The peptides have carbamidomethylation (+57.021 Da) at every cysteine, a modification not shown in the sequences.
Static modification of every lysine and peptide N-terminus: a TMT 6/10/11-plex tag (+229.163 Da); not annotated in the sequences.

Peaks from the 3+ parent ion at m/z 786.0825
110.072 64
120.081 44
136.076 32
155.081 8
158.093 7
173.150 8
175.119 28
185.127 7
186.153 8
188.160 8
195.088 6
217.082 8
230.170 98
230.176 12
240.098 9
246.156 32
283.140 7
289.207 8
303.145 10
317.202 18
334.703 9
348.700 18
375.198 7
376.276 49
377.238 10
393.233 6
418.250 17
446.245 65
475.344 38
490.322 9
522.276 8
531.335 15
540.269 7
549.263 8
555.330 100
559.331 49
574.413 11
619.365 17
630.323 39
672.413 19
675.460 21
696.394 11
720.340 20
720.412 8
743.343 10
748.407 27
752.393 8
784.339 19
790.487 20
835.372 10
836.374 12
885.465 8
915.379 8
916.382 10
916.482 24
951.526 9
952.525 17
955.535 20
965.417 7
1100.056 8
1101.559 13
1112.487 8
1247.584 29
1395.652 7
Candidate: SEILDESEDYRDTVVK
Probability: 99%
Modifications: only the fixed ones; Theoretical neutral mass: 2355.2211 Da; Error: +1.9 ppm; Explained intensity: 49%; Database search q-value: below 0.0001; Taxon: Homo sapiens; Precursor neutral mass: 2355.226 Da
Peak annotations:
y1+	376.276
y2+	475.344
y3+	574.413
y4+	675.460
y5+	790.487
y7++	555.330
b1+	317.202
b2+	446.245
b3+	559.331
b4+	672.413
b6+	916.482
b9+	1247.584
a1+	289.207
a2+	418.250
a3+	531.335
internal ES	217.082
immonium Y	136.076
tag ion	230.170

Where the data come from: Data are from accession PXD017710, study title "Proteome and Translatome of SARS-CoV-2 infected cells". The sample was taken from Homo sapiens. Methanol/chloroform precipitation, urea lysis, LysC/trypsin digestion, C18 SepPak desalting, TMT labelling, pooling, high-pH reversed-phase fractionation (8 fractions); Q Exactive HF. Experimental condition: run type: fraction series; material: cells; fraction: 2. The proteins underwent trypsin digestion. MS instrument: Q Exactive HF | fragmentation: HCD.